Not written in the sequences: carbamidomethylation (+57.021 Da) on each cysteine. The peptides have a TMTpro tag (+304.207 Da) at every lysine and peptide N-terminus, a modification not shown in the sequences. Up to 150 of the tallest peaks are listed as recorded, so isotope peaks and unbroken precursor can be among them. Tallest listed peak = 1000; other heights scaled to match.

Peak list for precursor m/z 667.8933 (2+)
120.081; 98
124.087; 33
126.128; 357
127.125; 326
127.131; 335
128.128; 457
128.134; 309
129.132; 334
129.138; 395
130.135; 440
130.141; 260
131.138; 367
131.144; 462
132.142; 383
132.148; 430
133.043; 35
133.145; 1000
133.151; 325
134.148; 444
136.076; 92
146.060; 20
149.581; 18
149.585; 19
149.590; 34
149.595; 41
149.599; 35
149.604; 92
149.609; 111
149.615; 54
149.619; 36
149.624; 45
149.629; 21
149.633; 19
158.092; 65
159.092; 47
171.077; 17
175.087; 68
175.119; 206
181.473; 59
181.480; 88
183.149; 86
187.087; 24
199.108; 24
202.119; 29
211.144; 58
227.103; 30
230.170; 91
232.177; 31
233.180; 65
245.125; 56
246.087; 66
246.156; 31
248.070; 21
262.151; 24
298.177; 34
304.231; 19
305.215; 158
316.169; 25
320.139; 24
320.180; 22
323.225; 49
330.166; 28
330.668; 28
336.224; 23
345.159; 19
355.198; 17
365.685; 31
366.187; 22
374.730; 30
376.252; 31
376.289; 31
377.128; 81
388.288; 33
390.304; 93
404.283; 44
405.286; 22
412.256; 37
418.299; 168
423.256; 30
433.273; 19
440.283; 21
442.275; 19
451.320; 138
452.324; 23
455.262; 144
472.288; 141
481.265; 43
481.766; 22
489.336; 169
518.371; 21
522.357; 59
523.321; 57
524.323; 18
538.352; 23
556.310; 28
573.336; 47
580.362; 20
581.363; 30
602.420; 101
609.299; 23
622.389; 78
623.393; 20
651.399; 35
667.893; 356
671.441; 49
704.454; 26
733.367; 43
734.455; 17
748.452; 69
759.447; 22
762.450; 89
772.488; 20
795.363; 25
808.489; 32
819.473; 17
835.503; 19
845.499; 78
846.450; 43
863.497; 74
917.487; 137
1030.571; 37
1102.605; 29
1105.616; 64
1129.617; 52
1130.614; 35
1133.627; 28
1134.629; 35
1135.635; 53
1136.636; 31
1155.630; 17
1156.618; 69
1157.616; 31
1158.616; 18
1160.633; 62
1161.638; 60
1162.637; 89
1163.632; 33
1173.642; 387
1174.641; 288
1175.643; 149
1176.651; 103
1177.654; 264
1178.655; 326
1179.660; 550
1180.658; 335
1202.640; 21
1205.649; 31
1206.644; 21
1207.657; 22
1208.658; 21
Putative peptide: LALCTPLSR [near certain, 99%]
Elemental formula: C52[13C]7H104N14[15N]2O16S
Calculated mass: 1333.7712 Da
Error: +0.6 ppm
Intensity explained: 58%
Bonds covered: 7 of 8
Observed mass: 1333.772 Da
Stretches of unproven order: P6-L7
Peak labels:
mz,ion
175.119,y1
262.151,y2
472.288,y4
573.336,y5
733.367,y6
846.450,y7
917.487,y8
418.299,b1
489.336,b2
602.420,b3
762.450,b4
863.497,b5
158.092,y1-NH3
245.125,y2-NH3
455.262,y4-NH3
556.310,y5-NH3
390.304,a1
734.455,a4
835.503,a5
667.893,p++
298.177,internal PLS
345.159,internal ALC
133.043,immonium C(cam)
305.215,cleaved tag
126.128,reporter
127.125,reporter
127.131,reporter
128.128,reporter
128.134,reporter
129.132,reporter
129.138,reporter
130.135,reporter
130.141,reporter
131.138,reporter
131.144,reporter
132.142,reporter
132.148,reporter
133.145,reporter
133.151,reporter
134.148,reporter

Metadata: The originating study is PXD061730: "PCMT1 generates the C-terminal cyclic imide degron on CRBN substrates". Species listed for the study: Homo sapiens and Mus musculus. Conditions of this sample: run type: fraction series; material: hippocampus; tmt channels: wild type and Crbn knockout mice (4 each); fraction: 7. Digestion enzyme: trypsin. MS/MS on Orbitrap Eclipse, fragmentation by HCD.